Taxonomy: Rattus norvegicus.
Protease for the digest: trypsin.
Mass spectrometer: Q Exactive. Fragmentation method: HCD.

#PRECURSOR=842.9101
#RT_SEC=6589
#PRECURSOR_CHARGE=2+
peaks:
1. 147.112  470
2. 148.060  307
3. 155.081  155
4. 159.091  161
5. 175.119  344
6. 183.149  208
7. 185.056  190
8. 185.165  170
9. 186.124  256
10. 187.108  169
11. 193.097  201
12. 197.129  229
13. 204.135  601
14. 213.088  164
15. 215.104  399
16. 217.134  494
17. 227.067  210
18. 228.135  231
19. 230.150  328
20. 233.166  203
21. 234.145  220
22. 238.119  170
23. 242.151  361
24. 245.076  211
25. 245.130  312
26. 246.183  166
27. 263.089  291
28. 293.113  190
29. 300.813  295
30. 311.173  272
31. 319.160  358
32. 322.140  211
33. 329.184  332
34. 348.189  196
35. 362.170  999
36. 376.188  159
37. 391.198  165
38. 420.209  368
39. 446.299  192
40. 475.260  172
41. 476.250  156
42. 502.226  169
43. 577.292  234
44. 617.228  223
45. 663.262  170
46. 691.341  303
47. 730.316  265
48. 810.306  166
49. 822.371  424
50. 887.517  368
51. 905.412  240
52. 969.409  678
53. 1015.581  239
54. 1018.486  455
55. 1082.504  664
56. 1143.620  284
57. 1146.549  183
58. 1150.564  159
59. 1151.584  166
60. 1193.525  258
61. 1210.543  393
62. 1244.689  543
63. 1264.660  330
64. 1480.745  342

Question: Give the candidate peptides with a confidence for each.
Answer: VDFLQLM[+15.9949]MNTQNSK
Estimated probability: 95%
Other candidates: none close

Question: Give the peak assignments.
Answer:
362.170: b3
969.409: y8
1082.504: y9
147.112: y1
822.371: y7
215.104: b2
1210.543: y10
691.341: y6
1193.525: y10-NH3
905.412: y8-CH4SO
577.292: y5
234.145: y2
348.189: y3
475.260: b4
187.108: a2
376.188: internal DFL
476.250: y4

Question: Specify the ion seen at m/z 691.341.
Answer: What appears at m/z 691.341 is y6, namely the last 6 residues (NTQNSK), charge 1+.

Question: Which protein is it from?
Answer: Cytochrome P450 3A18 (Cyp3a18, Q64581), residues 269 to 282.

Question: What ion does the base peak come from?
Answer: m/z 362.170 represents b3, namely the first 3 residues (VDF), charge 1+.